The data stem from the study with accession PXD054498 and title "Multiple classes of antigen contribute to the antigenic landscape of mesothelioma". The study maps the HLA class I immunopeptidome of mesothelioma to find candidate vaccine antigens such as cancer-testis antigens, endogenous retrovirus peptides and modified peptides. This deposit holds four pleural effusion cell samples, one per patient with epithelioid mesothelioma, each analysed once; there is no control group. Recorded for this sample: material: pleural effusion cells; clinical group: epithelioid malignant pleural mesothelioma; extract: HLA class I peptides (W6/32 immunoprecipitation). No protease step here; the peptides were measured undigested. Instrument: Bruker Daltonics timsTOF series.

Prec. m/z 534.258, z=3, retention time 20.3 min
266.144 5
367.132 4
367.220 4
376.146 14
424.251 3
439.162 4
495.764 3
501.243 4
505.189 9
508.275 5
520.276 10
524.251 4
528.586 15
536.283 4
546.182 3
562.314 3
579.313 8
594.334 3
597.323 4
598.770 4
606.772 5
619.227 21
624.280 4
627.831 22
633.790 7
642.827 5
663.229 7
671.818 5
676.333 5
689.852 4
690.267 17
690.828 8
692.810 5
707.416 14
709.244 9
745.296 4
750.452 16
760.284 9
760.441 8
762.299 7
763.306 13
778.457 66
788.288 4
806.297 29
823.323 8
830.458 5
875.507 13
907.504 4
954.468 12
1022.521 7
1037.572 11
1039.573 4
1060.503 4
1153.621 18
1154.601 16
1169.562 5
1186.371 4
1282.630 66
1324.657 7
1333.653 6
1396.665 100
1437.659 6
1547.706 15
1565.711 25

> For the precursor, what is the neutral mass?
The expression (m/z − 1.00728) × 3 evaluates to 1599.752 Da.

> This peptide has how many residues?
Residue count: 13.

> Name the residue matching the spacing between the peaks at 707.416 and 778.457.
The interval measures 71.041 and matches alanine (A), residue mass 71.037.

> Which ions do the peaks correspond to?
823.323 (y6), 594.334 (b5), 707.416 (b6 +L), 778.457 (b7 +A), 875.507 (b8 +P), 1282.630 (b11 +YDE), 1396.665 (b12 +N), 546.182 (y4-NH3), 709.244 (y5-NH3), 806.297 (y6-NH3), 624.280 (y10-NH3 2+), 692.810 (y11-NH3 2+), 760.441 (b7-H2O), 750.452 (a7), 528.586 (parent-NH3 3+), 376.146 (int(PYD)), 505.189 (int(PYDE)), 619.227 (int(PYDEN))

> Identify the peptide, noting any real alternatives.
AKHKELAPYDENW (secure)